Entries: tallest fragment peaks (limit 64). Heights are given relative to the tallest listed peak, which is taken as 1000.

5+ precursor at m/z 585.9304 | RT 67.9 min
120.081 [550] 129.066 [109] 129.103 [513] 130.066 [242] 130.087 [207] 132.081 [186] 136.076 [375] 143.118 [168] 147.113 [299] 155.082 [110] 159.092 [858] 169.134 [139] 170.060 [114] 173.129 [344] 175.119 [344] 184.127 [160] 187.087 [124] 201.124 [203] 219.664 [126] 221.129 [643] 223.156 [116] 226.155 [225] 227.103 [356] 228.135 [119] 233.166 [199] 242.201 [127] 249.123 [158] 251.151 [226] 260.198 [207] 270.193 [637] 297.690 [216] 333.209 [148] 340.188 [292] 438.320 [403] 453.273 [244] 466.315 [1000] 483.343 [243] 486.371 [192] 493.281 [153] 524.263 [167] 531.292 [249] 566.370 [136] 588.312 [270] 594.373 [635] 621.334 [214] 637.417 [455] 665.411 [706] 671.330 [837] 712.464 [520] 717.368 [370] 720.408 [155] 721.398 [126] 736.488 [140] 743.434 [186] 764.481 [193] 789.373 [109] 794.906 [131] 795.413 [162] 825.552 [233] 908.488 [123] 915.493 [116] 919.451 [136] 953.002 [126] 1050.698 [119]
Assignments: 129.066 int AG, 129.103 y1-H2O, 130.087 y1-NH3, 147.113 y1, 159.092 imm. W, 175.119 b3-H2O²⁺, 184.127 b3²⁺, 226.155 int PK, 227.103 int PE, 228.135 int VQ, 242.201 a2, 260.198 y2, 270.193 b2, 297.690 b5²⁺, 333.209 b6²⁺, 340.188 int LPE, 438.320 a4, 453.273 int LPEL, 466.315 b4, 486.371 y4, 594.373 b5, 637.417 a6, 665.411 b6, 712.464 y6, 736.488 a7, 764.481 b7, 825.552 y7, 1050.698 y9
First choice: RIPVQAVWAGW(+15.99)GHASENPKLPELLLK
Estimated probability: 0.40
Competing matches: RIPVQAVW(+15.99)AGWGHASENPKLPELLLK (0.20); RIPVQAVWAGWGH(+15.99)ASENPKLPELLLK (0.10)
Neutral mass: 2924.616 Da

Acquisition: Sample: Homo sapiens. Experimental condition: strain: HEK293T; material: cells; genotype: SFB tag knock-in at endogenous RIF1 N-terminus; treatment: bait: SFB-RIF1; extract: soluble fraction, tandem affinity purification. Proteolysis was carried out with trypsin. Acquisition details: instrument Q Exactive HF, fragmentation HCD.